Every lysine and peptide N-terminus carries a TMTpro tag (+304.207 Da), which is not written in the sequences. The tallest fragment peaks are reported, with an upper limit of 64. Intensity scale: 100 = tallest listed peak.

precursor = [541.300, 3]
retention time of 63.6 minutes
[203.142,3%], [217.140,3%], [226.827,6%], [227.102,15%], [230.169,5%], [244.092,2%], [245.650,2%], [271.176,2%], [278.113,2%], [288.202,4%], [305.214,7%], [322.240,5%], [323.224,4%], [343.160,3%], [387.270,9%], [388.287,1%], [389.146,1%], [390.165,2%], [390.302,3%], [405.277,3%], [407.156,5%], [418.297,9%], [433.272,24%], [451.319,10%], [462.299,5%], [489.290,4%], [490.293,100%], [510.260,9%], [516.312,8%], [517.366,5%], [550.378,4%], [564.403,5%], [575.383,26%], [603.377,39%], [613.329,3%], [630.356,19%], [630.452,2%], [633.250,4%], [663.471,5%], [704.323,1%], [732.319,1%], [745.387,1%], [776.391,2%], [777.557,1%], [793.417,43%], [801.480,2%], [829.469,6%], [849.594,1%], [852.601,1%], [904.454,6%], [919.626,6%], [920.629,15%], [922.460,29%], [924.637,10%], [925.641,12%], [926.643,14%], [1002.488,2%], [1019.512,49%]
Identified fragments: 288.202 y2 +LR, 387.270 y3 +V, 516.312 y4 +E, 630.356 y5 +N, 793.417 y6 +Y, 922.460 y7 +E, 1019.512 y8 +P, 510.260 y8^2+, 433.272 b1 +Q, 490.293 b2 +G, 603.377 b3 +L, 829.469 b5 +PE, 271.176 y2-NH3, 613.329 y5-NH3, 776.391 y6-NH3, 904.454 y7-H2O, 1002.488 y8-NH3, 405.277 a1, 462.299 a2, 575.383 a3, 801.480 a5, 227.102 int(PE), 244.092 int(NE), 278.113 int(YN), 343.160 int(NEV), 389.146 int(EYN-H2O), 390.165 int(PEY), 407.156 int(EYN), 633.250 int(PEYNE), 732.319 int(PEYNEV), 305.214 intact tag
Assignment: QGLPEYNEVLR
Confidence: 99%
Could also be: -
Mods: only the fixed ones | Theoretical neutral mass: 1620.8796 Da | Explained intensity: 76% | Source protein: Acetylornithine/succinyldiaminopimelate aminotransferase (argD, Q6MRF9) | Protein positions: 200-210 | Protein's organism: Bdellovibrio bacteriovorus | Neutral mass: 1620.878 Da

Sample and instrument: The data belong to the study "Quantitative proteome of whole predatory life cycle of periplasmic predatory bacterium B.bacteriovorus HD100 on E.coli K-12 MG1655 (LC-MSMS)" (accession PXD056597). The sample material stems from Bdellovibrio bacteriovorus HD100. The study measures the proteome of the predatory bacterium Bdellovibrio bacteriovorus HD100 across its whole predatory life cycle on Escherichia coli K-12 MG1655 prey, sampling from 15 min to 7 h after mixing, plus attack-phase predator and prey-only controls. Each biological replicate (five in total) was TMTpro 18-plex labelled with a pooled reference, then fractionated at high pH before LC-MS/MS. Conditions of this sample: strain: HD100 and K-12 MG1655; material: cell pellet; genotype: wild type; medium: Ca/HEPES buffer. The proteins underwent trypsin digestion. MS used: Orbitrap Fusion Lumos.